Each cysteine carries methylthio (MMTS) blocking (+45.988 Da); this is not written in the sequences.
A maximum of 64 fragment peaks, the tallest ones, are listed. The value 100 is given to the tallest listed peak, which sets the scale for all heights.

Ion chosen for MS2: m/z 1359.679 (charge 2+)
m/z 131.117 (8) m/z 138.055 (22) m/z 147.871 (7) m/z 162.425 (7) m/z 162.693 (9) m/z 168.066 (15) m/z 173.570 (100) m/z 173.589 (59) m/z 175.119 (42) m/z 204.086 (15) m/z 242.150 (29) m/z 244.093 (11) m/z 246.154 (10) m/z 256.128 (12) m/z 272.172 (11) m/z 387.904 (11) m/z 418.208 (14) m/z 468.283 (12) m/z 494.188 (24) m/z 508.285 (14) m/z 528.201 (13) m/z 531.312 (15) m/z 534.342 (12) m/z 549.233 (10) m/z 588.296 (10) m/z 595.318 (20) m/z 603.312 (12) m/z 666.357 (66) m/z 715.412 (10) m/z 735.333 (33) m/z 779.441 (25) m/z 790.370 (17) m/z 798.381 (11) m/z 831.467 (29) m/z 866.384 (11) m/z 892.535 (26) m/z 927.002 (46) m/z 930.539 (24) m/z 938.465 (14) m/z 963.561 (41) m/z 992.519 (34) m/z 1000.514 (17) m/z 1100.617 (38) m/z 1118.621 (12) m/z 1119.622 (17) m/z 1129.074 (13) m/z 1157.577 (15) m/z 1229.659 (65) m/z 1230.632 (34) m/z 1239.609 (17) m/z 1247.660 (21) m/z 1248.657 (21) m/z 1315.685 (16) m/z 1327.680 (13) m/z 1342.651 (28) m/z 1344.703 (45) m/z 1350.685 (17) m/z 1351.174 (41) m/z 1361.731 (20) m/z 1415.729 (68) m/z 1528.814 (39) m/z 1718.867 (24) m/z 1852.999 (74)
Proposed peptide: LQYSQDMPNLLADEHALIASYVAR - almost certain, 99%
Modified residues: none
Intensity explained: 54%
Bond coverage: 17 of 23
From protein: Dystrobrevin beta (Dtnb, O70585)
Residues: 361-384
Peak identities:
* 175.119 = y1
* 242.150 = b2
* 244.093 = internal QD
* 246.154 = y2
* 494.188 = internal YSQD
* 508.285 = y4
* 595.318 = y5
* 666.357 = y6
* 735.333 = b6
* 779.441 = y7
* 866.384 = b7
* 892.535 = y8
* 927.002 = y17^2
* 963.561 = y9
* 992.519 = y18^2
* 1100.617 = y10
* 1157.577 = y21^2
* 1229.659 = y11
* 1327.680 = y12-17
* 1344.703 = y12
* 1350.685 = p-18^2
* 1351.174 = p-17^2
* 1415.729 = y13
* 1528.814 = y14
* 1852.999 = y17

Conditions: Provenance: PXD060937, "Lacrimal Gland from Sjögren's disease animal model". Sampled organism(s): Mus musculus. Sample conditions: material: lacrimal gland; strain: BALB/c; health: healthy control; time: 38 weeks of age; extract: urea lysate, S-Trap tryptic digest. Digestion: trypsin. The mass spectrometer used was Orbitrap Fusion ETD, with HCD as the fragmentation method.